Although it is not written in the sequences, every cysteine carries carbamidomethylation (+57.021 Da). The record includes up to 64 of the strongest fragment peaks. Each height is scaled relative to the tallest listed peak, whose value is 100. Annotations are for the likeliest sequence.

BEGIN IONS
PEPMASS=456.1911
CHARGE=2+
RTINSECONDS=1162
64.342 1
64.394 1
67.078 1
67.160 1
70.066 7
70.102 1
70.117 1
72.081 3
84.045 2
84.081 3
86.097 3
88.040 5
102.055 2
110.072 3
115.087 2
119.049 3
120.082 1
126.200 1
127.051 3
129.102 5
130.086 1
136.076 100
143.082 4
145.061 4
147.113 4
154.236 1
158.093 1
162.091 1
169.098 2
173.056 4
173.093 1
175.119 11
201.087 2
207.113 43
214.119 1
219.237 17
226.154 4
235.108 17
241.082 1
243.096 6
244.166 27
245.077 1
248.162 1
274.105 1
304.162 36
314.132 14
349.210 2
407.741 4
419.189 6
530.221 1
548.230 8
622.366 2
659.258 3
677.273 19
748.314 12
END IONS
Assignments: y1 +R at 175.119 | y2 +E at 304.162 | y3 +D at 419.189 | y4 +E at 548.230 | y5 +E at 677.273 | y6 +A at 748.314 | b2 +YA at 235.108 | y1-NH3 at 158.093 | y4-H2O at 530.221 | y5-H2O at 659.258 | a2 at 207.113 | int. AE-CO at 173.093 | int. AE at 201.087 | int. ED at 245.077 | imm(E-H2O) at 84.045 | imm(D) at 88.040 | imm(E) at 102.055 | imm(Y) at 136.076
Call: YAEEDER
Conf.: 0.99
Precursor error: +0.9 ppm
Intensity explained: 66%
Bond coverage: 6 of 6
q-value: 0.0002
From protein: Heat shock protein 68 (Hsp68, O97125)
Protein positions: 523-529
Organism: Drosophila melanogaster
Measured neutral mass: 910.368 Da

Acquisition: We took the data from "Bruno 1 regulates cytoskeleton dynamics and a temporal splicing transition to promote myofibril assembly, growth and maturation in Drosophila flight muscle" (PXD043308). Taxonomy: Drosophila melanogaster. Sample conditions: material: flight muscle. Proteolysis was carried out with trypsin. Spectra from Q Exactive HF, fragmentation method HCD.